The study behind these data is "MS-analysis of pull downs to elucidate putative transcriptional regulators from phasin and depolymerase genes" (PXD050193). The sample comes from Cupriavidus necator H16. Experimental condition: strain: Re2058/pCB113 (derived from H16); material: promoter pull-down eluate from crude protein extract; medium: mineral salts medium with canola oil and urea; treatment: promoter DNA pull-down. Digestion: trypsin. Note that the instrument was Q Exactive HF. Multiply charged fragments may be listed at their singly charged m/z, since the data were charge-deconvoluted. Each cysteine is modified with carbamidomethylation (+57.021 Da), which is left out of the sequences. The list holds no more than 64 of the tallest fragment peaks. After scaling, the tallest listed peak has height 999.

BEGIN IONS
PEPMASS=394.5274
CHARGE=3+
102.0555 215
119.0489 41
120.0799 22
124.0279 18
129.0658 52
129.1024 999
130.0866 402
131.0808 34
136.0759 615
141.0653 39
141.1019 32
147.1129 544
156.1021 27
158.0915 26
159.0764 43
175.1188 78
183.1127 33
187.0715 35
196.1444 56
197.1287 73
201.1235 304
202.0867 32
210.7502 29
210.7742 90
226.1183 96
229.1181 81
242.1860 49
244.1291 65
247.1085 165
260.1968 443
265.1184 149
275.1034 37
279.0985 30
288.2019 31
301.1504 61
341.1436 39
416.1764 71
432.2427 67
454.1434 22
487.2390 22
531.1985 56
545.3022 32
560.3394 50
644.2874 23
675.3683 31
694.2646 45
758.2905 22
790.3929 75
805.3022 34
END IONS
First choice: VEYDDKGDLK 99%
Calculated mass: 1180.5612 Da
Explained intensity: 73%
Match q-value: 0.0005
Protein's organism: Cupriavidus necator
Measured neutral mass: 1180.560 Da
Residues the ladder does not order: V1-E2, G7-D8
Annotated peaks: {"102.0555": "imm E", "129.1024": "y1-H2O", "130.0866": "y1-NH3", "136.0759": "imm Y", "147.1129": "y1", "201.1235": "a2", "229.1181": "b2", "242.1860": "y2-H2O", "244.1291": "internal DK", "260.1968": "y2", "279.0985": "internal YD", "301.1504": "internal DKG", "416.1764": "internal DDKG", "432.2427": "y4", "560.3394": "y5", "675.3683": "y6", "790.3929": "y7"}